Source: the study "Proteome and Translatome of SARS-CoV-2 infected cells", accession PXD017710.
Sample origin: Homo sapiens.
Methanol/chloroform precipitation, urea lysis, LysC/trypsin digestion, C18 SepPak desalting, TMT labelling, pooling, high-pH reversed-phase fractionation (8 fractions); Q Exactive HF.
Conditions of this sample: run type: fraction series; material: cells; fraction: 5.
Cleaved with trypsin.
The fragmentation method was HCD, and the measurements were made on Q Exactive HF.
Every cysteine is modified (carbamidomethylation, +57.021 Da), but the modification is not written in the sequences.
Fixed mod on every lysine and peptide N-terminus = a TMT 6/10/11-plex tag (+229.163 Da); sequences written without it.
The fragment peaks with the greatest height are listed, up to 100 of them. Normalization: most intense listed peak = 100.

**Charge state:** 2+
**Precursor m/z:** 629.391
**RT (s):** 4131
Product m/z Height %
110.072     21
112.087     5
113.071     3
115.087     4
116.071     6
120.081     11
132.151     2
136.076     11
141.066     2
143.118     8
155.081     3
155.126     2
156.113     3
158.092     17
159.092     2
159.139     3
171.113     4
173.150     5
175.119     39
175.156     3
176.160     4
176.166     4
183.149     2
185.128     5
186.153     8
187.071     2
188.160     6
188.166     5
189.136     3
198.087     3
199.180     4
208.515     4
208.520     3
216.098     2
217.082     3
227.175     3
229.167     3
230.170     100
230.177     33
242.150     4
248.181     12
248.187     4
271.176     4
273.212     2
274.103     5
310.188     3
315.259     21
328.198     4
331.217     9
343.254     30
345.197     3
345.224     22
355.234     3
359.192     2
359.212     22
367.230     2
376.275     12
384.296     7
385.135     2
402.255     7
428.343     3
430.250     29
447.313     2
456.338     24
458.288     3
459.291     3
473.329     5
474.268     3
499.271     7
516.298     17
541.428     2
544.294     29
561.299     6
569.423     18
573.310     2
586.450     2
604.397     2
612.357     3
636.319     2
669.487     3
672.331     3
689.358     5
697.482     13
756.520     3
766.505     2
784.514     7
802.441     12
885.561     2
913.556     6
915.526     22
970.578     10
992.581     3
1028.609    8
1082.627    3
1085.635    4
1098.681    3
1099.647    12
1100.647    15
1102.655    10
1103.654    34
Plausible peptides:
#1 IILQSEGLR: 0.99
Modified residues: only the fixed ones
Molecular formula: C53[13C]4H101N14[15N]O16
Calculated monoisotopic mass: 1256.7655 Da
Matched intensity: 45%
Bonds covered: 8 of 8
Protein: Cell cycle checkpoint protein RAD1 (RAD1, O60671)
Taxon: Homo sapiens
Order not fixed by the main ion series: none
What each peak is: 112.087 imm(R-NH3), 158.092 y(1)-NH3, 175.119 y(1), 230.170 cleaved tag, 271.176 y(2)-NH3, 274.103 internal-SEG, 315.259 a(1), 328.198 y(3)-NH3, 343.254 b(1), 345.224 y(3), 355.234 internal-ILQ, 428.343 a(2), 456.338 b(2), 474.268 y(4), 541.428 a(3), 561.299 y(5), 569.423 b(3), 669.487 a(4), 672.331 y(6)-NH3, 689.358 y(6), 697.482 b(4), 756.520 a(5), 766.505 b(5)-H2O, 784.514 b(5), 802.441 y(7), 885.561 a(6), 913.556 b(6), 915.526 y(8), 970.578 b(7)